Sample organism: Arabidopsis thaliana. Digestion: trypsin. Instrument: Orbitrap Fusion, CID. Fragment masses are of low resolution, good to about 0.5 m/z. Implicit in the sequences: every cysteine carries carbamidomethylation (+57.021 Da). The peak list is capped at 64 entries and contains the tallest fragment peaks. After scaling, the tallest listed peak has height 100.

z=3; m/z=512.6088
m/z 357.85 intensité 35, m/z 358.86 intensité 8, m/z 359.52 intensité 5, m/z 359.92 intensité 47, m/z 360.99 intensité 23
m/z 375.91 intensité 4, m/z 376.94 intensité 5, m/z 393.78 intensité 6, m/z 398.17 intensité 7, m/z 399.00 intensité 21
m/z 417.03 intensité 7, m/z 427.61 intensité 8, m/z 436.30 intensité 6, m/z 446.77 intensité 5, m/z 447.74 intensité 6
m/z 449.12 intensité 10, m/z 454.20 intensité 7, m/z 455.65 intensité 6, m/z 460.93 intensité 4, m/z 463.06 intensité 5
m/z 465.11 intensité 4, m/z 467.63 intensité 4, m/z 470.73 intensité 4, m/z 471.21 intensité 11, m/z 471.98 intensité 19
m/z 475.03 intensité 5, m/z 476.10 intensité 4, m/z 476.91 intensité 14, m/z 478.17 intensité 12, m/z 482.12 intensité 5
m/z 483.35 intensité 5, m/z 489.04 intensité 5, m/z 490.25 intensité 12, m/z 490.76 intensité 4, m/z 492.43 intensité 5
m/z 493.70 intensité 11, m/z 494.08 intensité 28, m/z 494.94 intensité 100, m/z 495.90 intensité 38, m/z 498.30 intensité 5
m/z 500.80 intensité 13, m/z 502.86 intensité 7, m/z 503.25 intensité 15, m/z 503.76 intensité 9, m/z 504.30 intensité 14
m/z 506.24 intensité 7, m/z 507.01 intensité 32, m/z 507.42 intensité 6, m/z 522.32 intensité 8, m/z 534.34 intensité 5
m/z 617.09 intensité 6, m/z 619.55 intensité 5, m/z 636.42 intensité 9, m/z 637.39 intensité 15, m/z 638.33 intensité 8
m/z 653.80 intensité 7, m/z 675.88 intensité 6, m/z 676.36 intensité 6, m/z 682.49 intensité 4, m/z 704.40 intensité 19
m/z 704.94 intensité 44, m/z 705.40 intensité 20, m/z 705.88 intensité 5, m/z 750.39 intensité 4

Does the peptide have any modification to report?
Nope.

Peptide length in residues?
13 residues long.

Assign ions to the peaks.
- 522.32: y4
- 637.39: y5 +D
- 750.39: y6 +I
- 704.40: y12 2+
- 638.33: y5 iso1

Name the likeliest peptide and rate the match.
KGLTKEEIDEAFR - firm, 98%

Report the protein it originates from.
Peroxisomal membrane protein PEX14 (PEX14, Q9FXT6), residues 85 to 97; the same sequence is also encoded elsewhere (other genes: 3).

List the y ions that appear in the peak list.
y4, y5, y6 and y12.

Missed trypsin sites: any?
2 in total, after K1 and K5.

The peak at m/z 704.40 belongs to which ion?
m/z 704.40 = y12 2+; the last 12 residues (GLTKEEIDEAFR), charge 2+.